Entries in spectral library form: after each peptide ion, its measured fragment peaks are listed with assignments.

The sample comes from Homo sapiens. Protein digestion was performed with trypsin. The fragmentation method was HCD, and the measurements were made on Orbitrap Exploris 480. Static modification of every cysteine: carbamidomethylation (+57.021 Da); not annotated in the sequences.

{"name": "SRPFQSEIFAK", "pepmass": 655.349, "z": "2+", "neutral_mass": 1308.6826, "peak_list": [[147.113,100,"y1"],[191.118,4],[200.140,12,"y2-H2O"],[217.082,5],[217.134,5],[218.150,81,"y2"],[219.112,6],[227.113,42,"b2-NH3"],[244.140,27,"b2"],[245.130,6],[272.171,5],[365.219,31,"y3"],[373.187,9,"int(PFQ)"],[408.193,15],[417.203,12],[417.705,13],[427.277,5],[460.255,6],[473.746,12],[478.302,7,"y4"],[488.264,7,"b4"],[528.026,5],[534.783,7],[616.314,7],[617.324,10],[686.339,6],[703.352,8,"b6"],[705.349,8],[804.399,11,"a7"],[805.406,17,"y7-NH3"],[832.399,42,"b7"],[833.397,91],[834.400,91],[917.480,9,"a8"],[918.485,21],[919.494,24],[945.487,22,"b8"],[946.484,78],[947.483,92],[1065.551,29],[1066.557,53,"y9"],[1093.549,32],[1094.552,76],[1136.592,22],[1137.596,57],[1164.592,18],[1165.591,52],[1166.578,10],[1182.614,8],[1183.599,16]]}
Estimated confidence: 99%

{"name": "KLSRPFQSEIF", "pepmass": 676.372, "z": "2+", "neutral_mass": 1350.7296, "peak_list": [[166.086,29,"y1"],[189.087,3,"int(SE-CO)"],[197.129,3],[197.165,6],[214.192,3,"a2"],[215.139,7],[217.082,11,"int(SE)"],[224.178,3,"b2-H2O"],[242.186,4,"b2"],[279.170,18,"y2"],[292.849,3],[347.214,3],[373.189,6,"int(PFQ)"],[420.742,5,"b7-NH3++"],[429.254,9,"b7++"],[450.261,3],[455.248,5],[458.767,4],[463.766,5,"b8-H2O++"],[464.257,8,"b8-NH3++"],[472.770,15,"b8++"],[485.322,8,"b4"],[486.312,3],[505.775,3],[514.288,9],[514.783,11],[515.277,3],[519.774,13],[523.293,34],[528.285,20,"b9-H2O++"],[528.779,25,"b9-NH3++"],[537.290,86,"b9++"],[537.692,4],[570.824,4],[571.323,6],[571.816,4],[579.835,32],[584.827,3,"b10-H2O++"],[585.320,6,"b10-NH3++"],[593.834,22,"b10++"],[616.320,3],[703.357,4],[729.439,9,"b6"],[804.402,3],[828.861,3],[829.501,4,"a7"],[830.465,3],[832.392,13],[857.496,14,"b7"],[916.539,6,"a8"],[917.497,4],[926.526,4,"b8-H2O"],[927.494,5],[928.482,5],[944.531,7,"b8"],[945.492,19],[1028.556,4],[1043.548,4],[1045.578,17,"a9"],[1056.549,9,"b9-NH3"],[1058.572,7],[1073.316,3],[1073.573,100,"b9"],[1110.561,21,"y9"],[1158.679,8],[1186.670,8],[1223.642,11,"y10"],[1386.703,3]]}
Estimated confidence: 99%